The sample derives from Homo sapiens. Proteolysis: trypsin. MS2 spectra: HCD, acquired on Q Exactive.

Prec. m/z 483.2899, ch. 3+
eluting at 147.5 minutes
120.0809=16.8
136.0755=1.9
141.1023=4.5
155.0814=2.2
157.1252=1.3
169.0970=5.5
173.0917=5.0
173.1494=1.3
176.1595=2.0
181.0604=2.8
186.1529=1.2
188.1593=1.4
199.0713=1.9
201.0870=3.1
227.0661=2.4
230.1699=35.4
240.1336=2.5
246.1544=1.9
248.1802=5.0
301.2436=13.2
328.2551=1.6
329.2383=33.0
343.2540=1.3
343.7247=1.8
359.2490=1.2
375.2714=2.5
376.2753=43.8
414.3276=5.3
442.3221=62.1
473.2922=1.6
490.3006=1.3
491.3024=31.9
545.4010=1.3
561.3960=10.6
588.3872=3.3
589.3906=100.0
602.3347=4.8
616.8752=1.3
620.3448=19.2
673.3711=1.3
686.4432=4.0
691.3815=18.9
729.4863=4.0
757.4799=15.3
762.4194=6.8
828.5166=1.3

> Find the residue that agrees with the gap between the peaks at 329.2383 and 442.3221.
The gap is 113.0838, which matches leucine or isoleucine (L/I), residue mass 113.0841.

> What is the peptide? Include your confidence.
{"[TMT6plex]-VIFPAAEDK[TMT6plex]": "99%"}

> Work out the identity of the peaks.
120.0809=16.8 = F immonium
136.0755=1.9 = none
141.1023=4.5 = PA-CO internal
155.0814=2.2 = none
157.1252=1.3 = none
169.0970=5.5 = PA internal
173.0917=5.0 = AE-CO internal
173.1494=1.3 = none
176.1595=2.0 = none
181.0604=2.8 = none
186.1529=1.2 = none
188.1593=1.4 = none
199.0713=1.9 = none
201.0870=3.1 = AE internal
227.0661=2.4 = none
230.1699=35.4 = intact tag
240.1336=2.5 = PAA internal
246.1544=1.9 = y2++
248.1802=5.0 = none
301.2436=13.2 = a1+
328.2551=1.6 = none
329.2383=33.0 = b1+
343.2540=1.3 = none
343.7247=1.8 = none
359.2490=1.2 = y1-NH3+
375.2714=2.5 = none
376.2753=43.8 = y1+
414.3276=5.3 = a2+
442.3221=62.1 = b2+
473.2922=1.6 = y2-H2O+
490.3006=1.3 = none
491.3024=31.9 = y2+
545.4010=1.3 = none
561.3960=10.6 = a3+
588.3872=3.3 = none
589.3906=100.0 = b3+
602.3347=4.8 = y3-H2O+
616.8752=1.3 = none
620.3448=19.2 = y3+
673.3711=1.3 = y4-H2O+
686.4432=4.0 = b4+
691.3815=18.9 = y4+
729.4863=4.0 = a5+
757.4799=15.3 = b5+
762.4194=6.8 = y5+
828.5166=1.3 = b6+

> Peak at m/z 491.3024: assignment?
m/z 491.3024 represents y2+, namely the last 2 residues (DK), charge 1+.